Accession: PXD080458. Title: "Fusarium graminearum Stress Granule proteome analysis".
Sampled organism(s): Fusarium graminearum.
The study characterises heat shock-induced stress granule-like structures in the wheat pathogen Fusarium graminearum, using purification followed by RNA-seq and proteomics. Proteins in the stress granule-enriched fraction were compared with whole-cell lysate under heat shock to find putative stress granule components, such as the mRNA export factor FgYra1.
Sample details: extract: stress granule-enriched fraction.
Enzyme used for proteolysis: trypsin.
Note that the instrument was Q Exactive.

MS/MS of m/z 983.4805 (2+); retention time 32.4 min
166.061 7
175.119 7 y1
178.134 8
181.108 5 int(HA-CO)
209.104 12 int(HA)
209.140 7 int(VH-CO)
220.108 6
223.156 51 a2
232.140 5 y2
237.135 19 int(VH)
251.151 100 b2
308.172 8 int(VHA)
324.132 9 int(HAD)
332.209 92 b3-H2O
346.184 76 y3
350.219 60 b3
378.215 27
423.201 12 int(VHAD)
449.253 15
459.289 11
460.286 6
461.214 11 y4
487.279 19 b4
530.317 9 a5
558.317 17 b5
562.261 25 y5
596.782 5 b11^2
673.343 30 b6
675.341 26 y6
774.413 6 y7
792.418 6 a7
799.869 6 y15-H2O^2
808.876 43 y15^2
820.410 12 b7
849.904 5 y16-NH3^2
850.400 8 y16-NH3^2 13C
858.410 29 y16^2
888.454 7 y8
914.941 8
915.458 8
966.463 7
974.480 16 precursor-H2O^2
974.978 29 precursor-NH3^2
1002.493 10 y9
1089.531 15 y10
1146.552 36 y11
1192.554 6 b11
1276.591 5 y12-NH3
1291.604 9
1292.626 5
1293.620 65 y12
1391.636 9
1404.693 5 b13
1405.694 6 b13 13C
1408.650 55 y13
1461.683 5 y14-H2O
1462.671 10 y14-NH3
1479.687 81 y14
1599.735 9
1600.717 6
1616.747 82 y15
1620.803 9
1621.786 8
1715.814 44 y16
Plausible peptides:
1. HLVHADFGSNNVLTDNGR (almost certain)
Mods: none; Molecular formula: C83H128N28O28; Monoisotopic mass: 1964.9453 Da; Bond coverage: 16 of 17; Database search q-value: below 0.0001; Protein: Hygromycin resistance protein (Q20BM3); Position in protein: 193-210; Organism: Gibberella zeae; Order taken from the database: H1-L2